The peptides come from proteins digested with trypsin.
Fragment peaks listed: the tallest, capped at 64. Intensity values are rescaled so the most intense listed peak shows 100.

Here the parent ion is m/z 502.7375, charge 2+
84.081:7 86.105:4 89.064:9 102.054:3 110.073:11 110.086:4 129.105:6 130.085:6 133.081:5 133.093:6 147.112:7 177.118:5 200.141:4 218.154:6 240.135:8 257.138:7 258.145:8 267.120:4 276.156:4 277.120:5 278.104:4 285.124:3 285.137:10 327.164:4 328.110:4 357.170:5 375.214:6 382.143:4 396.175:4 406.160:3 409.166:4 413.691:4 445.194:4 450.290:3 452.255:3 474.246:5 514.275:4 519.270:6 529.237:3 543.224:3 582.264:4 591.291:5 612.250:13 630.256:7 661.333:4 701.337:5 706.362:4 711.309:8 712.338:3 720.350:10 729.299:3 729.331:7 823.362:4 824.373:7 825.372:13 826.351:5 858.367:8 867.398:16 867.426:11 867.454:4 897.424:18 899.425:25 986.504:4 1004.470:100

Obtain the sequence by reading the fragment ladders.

Charge 2+ and m/z 502.7375 put the neutral mass of the precursor at 1003.460 Da.

y ions: C-terminus first, starting mass water plus a proton (19.018):
y1 147.112: +128.094 = K
y2 276.156: +129.044 = E
y(n) 591.291: +315.135 = a gap that fits E + W (order open)
y(n) 720.350: +129.059 = E
From: last y ion; to: whole peptide (MH+); difference: 284.12 = a gap that fits F + H (order open)

The b ladder begins at 1.007 (a proton) and is read from the N-terminus:
b2 285.137: +284.130 = a gap that fits F + H (order open)
b4 543.224: +258.087 = possibly E + E
b5 630.256: +87.032 = S
b6 729.331: +99.075 = V
b7 858.367: +129.036 = E
(MH+ - H2O) less the final b ion: 128.09 = K

Joining the ladders at b 543.224 and y 591.291: 129.04 = E

So far the sequence reads [284.130 Da]EESVEK, with masses in place of the unread parts.

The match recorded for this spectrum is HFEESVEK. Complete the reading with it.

HF weighs 284.127, for the gap of 284.130.
The peptide's calculated mass is 1003.461 Da.

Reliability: very high
Peak identities:
147.11 y1 +K
276.16 y2 +E
591.29 y5 +ESV
720.35 y6 +E
867.40 y7 +F
285.14 b2 +HF
543.22 b4 +EE
630.26 b5 +S
729.33 b6 +V
858.37 b7 +E
129.11 y1-H2O
130.09 y1-NH3
258.15 y2-H2O
267.12 b2-H2O
396.18 b3-H2O
612.25 b5-H2O
711.31 b6-H2O
257.14 a2
1004.47 parent
406.16 internal FEE
445.19 internal EESV
84.08 imm. K-NH3
110.07 imm. H